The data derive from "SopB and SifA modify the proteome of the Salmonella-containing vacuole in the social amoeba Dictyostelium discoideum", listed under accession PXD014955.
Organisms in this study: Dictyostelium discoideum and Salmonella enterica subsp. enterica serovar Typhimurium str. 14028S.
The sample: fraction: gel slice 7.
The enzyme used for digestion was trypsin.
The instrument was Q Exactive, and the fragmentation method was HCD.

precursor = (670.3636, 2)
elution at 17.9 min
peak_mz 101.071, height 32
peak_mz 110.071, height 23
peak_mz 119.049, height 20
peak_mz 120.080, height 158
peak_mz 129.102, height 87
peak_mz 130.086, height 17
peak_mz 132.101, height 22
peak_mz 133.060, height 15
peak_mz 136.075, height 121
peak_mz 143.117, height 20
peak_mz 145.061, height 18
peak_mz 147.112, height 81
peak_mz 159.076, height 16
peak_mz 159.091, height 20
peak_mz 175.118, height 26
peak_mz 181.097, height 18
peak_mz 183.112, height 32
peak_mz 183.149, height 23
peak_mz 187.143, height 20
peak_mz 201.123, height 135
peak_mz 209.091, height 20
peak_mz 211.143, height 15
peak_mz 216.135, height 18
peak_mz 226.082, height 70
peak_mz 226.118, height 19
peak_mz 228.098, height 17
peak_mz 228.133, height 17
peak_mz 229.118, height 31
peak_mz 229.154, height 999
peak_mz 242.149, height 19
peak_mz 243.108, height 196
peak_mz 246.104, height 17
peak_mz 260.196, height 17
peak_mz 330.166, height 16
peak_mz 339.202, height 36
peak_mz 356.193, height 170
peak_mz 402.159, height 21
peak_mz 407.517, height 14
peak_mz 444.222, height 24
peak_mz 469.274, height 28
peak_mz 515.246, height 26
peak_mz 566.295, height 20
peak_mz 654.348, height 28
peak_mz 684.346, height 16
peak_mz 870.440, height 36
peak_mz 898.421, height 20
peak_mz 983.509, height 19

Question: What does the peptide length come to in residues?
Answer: 12 residues.

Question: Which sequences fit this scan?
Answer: NQIINATDIQPL
ID confidence: almost certain, 99%
Other candidates: none found

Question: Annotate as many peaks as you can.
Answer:
* 229.15 = y2
* 243.11 = b2
* 356.19 = b3
* 201.12 = internal DI-CO
* 226.08 = b2-NH3
* 339.20 = y3-H2O
* 870.44 = b8
* 101.07 = immonium Q
* 229.12 = internal DI
* 654.35 = b6
* 469.27 = b4
* 132.10 = y1
* 402.16 = internal NATD
* 566.30 = b5-NH3
* 226.12 = internal QP
* 983.51 = b9
* 242.15 = internal QI
* 228.13 = internal IN
* 330.17 = internal TDI
* 211.14 = y2-H2O

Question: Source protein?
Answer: Sucraseferredoxin-like family protein (DDB_G0270420, Q55BP2, Dictyostelium discoideum), residues 152 to 163.

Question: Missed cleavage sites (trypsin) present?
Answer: No missed cleavages.

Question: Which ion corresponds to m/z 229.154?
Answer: m/z 229.154 is identified as y2, representing the last 2 residues (PL), charge 1+.

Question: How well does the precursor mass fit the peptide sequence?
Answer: m/z (calc) = 670.3644; error = -1.3 ppm.